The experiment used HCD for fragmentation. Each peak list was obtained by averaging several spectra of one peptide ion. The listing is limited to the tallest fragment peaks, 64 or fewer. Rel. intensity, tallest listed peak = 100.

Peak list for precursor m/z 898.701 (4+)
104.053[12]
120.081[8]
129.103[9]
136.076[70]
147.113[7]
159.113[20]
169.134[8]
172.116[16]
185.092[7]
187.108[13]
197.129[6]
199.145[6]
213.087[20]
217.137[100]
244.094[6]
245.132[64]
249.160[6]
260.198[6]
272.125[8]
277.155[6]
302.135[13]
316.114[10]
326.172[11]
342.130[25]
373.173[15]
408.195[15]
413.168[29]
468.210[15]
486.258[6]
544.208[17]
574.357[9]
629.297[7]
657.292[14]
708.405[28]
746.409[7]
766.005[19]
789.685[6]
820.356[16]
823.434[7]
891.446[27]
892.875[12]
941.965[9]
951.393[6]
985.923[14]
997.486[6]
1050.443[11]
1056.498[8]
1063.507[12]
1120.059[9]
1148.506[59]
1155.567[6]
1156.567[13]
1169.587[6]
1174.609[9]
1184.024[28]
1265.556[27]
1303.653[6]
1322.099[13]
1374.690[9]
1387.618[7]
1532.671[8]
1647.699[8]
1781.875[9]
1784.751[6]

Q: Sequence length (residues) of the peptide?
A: Residue count: 35.

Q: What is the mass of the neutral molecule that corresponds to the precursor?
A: 3590.775 Da, from (m/z − 1.00728) × 4.

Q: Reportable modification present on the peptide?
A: No, none to report.

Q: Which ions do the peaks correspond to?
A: y1 at 147.11, y2 at 260.20, y5 at 574.36, y7 at 746.41, y12 at 1174.61, y13 at 1303.65, y14 at 1374.69, y17 at 1781.88, y17++ at 891.45, y18++ at 941.97, y20++ at 1063.51, y21++ at 1120.06, y22++ at 1169.59, b2 at 187.11, b3 at 302.14, b4 at 373.17, b5 at 486.26, b11 at 1056.50, b12 at 1155.57, y1-H2O at 129.10, y19-NH3++ at 997.49, a2 at 159.11, int VGD at 272.13, int PFY at 408.20, F immonium at 120.08, Y immonium at 136.08

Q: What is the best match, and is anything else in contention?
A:
1. SVDAINAGQEAVVVLDQTPFYAESGGQVGDKGELK [0.99]

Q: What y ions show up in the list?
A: y1, y2, y5, y7, y12, y13, y14, y17, y18, y20, y21 and y22.

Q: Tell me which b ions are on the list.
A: b2, b3, b4, b5, b11 and b12.